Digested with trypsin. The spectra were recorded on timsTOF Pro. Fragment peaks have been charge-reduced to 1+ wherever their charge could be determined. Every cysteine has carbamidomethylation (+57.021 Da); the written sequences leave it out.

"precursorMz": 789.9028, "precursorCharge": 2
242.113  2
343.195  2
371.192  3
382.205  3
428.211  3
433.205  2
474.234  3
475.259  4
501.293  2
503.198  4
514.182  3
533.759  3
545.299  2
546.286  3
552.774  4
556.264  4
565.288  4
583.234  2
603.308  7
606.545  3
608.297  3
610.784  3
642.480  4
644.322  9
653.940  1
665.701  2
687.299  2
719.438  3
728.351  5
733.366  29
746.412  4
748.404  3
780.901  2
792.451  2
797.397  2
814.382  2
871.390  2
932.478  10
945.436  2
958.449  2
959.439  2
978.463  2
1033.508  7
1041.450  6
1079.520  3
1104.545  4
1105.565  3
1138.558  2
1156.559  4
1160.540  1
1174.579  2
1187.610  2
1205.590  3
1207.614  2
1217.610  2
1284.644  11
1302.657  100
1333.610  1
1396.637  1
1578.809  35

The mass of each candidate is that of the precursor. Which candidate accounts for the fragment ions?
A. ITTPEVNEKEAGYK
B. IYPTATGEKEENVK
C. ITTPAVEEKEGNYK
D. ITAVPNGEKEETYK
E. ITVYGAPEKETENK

Answer B: IYPTATGEKEENVK. The number of matched b and y ions is 1 for A, 12 for B, 1 for C, 2 for D and 1 for E.

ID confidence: very high, 99%
Fragment matches:
* 343.195 = y3-NH3
* 371.192 = internal-PTAT
* 428.211 = internal-PTATG
* 433.205 = internal-YPTA
* 475.259 = b4
* 546.286 = b5
* 552.774 = y10 2+
* 603.308 = y11 2+
* 733.366 = y13 2+
* 746.412 = y6
* 780.901 = p-H2O 2+
* 932.478 = y8
* 1033.508 = y9
* 1104.545 = y10
* 1187.610 = y11-H2O
* 1205.590 = y11
* 1284.644 = y12-H2O
* 1302.657 = y12
* 1333.610 = b12